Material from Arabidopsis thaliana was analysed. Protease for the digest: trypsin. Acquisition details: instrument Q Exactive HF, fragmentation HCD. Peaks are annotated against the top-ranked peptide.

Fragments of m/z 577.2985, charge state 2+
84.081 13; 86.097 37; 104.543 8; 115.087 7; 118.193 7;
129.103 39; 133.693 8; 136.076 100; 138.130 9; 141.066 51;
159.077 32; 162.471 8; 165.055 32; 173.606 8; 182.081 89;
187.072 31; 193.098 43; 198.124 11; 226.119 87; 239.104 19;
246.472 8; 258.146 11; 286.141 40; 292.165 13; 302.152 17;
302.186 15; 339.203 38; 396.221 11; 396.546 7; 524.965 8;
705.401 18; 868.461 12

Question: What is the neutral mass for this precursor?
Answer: Evaluating 2 × (m/z − 1.00728) gives 1152.582 Da.

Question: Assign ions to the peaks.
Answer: 182.081 is y1 +Y, 239.104 is y2 +G, 705.401 is y6, 868.461 is y7 +Y, 187.072 is b2 +AD, 286.141 is b3 +V, 159.077 is a2, 258.146 is a3, 198.124 is internal-PQ-CO, 226.119 is internal-PQ, 292.165 is internal-YK, 339.203 is internal-PQL, 84.081 is immonium K-NH3, 86.097 is immonium L/I, 136.076 is immonium Y

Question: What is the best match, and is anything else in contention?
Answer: {"ADVYKPQLGY": "firm"}